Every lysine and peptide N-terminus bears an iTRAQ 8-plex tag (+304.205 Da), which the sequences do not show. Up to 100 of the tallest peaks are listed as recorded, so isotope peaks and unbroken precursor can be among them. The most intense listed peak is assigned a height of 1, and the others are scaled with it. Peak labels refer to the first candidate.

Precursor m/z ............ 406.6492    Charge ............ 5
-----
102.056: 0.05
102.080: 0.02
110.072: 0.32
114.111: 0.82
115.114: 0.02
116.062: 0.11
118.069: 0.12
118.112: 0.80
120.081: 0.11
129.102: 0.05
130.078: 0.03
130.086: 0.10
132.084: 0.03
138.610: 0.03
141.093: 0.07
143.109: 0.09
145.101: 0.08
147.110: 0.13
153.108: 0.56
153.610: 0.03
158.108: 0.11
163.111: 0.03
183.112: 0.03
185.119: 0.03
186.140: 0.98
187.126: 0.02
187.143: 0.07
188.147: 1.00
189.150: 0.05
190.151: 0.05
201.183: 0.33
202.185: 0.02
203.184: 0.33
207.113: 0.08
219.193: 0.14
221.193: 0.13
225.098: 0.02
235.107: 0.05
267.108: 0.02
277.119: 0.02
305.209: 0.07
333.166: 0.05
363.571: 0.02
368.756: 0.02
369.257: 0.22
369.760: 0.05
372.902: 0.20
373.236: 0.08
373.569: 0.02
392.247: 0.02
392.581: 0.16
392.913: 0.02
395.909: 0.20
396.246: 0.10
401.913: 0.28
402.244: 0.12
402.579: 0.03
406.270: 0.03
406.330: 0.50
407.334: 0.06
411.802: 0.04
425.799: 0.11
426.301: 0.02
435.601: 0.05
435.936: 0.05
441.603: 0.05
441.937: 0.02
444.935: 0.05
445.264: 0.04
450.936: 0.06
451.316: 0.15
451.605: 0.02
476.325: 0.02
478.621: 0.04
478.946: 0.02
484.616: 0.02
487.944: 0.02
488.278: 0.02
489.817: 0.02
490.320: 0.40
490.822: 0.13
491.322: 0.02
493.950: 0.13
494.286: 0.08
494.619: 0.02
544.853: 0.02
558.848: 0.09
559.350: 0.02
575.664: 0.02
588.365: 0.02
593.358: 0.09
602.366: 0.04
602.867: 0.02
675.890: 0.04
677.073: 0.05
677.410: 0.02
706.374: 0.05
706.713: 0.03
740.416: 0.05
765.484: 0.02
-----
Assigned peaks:
- y1 +K, 451.32
- b1++ +K, 369.26
- b2++ +I, 425.80
- b3++ +E, 490.32
- b4++ +H, 558.85
- b4+++, 372.90
- b5++ +S, 602.37
- b5+++, 401.91
- b6++ +F, 675.89
- b6+++, 450.94
- b7++ +E, 740.42
- b7+++, 493.95
- b5-H2O++, 593.36
- prec+++, 677.07
- Imm-E, 102.06
- Imm-H, 110.07
- intact tag, 305.21
- tag reporter, 114.11
- tag reporter, 115.11
- tag reporter, 118.11
- b1++ M+1, 369.76
- b4+++ M+1, 373.24
- b4+++ M+2, 373.57
- b5+++ M+1, 402.24
- b5+++ M+2, 402.58
- b2++ M+1, 426.30
- b3++ M+1, 490.82
- b3++ M+2, 491.32
- b7+++ M+1, 494.29
- b7+++ M+2, 494.62
- b4++ M+1, 559.35
- b5++ M+1, 602.87
- prec+++ M+1, 677.41
Suggested sequence: KIEHSFEVK
ID confidence: 0.99
Monoisotopic mass: 2028.2136 Da | Backbone bonds with an ion: 8 of 8 | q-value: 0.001 | Precursor neutral mass: 2028.210 Da | Order not shown by the fragments: none

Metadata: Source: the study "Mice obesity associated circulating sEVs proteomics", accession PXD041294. Conditions of this sample: organism: Mus musculus; strain: C57BL/6; material: circulating small extracellular vesicles from blood; extract: ultracentrifugation-purified small extracellular vesicles, tryptic peptides; diet: control diet and high fat diet samples mixed (iTRAQ). For digestion, trypsin was used. Measured on Q Exactive.